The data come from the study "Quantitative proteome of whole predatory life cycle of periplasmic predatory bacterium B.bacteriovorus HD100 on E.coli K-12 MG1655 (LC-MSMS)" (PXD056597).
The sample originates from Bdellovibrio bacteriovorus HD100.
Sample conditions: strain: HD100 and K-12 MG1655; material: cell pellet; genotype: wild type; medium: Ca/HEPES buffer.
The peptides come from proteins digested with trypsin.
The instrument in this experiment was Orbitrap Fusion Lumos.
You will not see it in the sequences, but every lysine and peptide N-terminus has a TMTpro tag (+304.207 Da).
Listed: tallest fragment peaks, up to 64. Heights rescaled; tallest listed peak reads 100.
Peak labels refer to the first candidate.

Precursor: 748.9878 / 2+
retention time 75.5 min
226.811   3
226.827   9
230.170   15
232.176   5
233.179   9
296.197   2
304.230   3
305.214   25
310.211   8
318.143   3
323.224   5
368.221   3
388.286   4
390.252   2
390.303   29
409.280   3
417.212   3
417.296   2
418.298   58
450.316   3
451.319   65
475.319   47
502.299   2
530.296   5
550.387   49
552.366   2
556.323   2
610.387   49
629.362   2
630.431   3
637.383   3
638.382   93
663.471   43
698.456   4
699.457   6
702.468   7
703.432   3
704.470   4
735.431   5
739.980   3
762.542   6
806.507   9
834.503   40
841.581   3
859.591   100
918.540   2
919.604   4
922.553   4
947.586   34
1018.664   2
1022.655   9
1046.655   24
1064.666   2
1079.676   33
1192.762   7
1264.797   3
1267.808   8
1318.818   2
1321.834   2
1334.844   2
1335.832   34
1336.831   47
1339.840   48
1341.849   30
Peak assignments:
* 451.319 = y1 +K
* 550.387 = y2 +V
* 663.471 = y3 +I
* 762.542 = y4 +V
* 859.591 = y5 +P
* 1022.655 = y6 +Y
* 1079.676 = y7 +G
* 418.298 = b1 +I
* 475.319 = b2 +G
* 638.382 = b3 +Y
* 735.431 = b4 +P
* 834.503 = b5 +V
* 947.586 = b6 +I
* 1046.655 = b7 +V
* 390.303 = a1
* 610.387 = a3
* 806.507 = a5
* 1018.664 = a7
* 739.980 = p-H2O²⁺
* 310.211 = internal PVI
* 318.143 = internal GYP
* 409.280 = internal PVIV
* 417.212 = internal GYPV
* 305.214 = tag ion
Peptide matches:
1. IGYPVIVK [99%]
Chemical formula: C60[13C]14H123N11[15N]4O16
Mass error: -0.9 ppm
Explained intensity: 71%
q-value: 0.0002
From protein: Pyruvate carboxylase (Bd3578, Q6MHG7)
Position in protein: 153-160
Taxon: Bdellovibrio bacteriovorus